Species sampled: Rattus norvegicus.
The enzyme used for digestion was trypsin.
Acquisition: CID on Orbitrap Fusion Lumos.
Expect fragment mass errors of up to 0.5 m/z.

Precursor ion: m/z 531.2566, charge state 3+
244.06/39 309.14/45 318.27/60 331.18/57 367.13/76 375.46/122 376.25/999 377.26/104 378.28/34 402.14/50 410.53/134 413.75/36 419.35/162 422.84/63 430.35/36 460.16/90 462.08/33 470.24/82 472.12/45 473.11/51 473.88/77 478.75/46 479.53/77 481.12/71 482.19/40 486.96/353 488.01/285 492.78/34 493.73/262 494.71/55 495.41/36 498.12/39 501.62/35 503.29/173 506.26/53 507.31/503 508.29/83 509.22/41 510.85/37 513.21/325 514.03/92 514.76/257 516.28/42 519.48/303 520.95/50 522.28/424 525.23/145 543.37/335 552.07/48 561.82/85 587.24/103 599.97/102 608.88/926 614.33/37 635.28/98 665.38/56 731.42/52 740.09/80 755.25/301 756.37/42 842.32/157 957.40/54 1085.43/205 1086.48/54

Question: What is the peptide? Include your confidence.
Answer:
  (ac)-ADSRDPASDQMK(tmt) | almost certain, 99%

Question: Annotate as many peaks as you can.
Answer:
* 376.25 = y1
* 608.88 = b11^2+
* 507.31 = y2
* 543.37 = b10^2+
* 755.25 = b7
* 493.73 = y11^3+
* 1085.43 = b10
* 503.29 = y7^2+
* 419.35 = y5^2+
* 842.32 = b8
* 525.23 = precursor-H2O^3+
* 377.26 = y1 iso1
* 587.24 = b5
* 599.97 = b11-H2O^2+
* 635.28 = y3
* 508.29 = y2 iso1
* 470.24 = b9-H2O^2+
* 740.09 = y11^2+
* 318.27 = y3^2+
* 957.40 = b9
* 1086.48 = b10 iso1
* 472.12 = b4
* 756.37 = b7 iso1

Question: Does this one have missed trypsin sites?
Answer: 1, C-terminal to R4.

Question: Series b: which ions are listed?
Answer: b4, b5, b7, b8, b9, b10 and b11.

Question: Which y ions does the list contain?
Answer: y1, y2, y3, y5, y7 and y11.

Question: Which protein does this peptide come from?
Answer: Catalase (Cat, P04762), residues 2 to 13.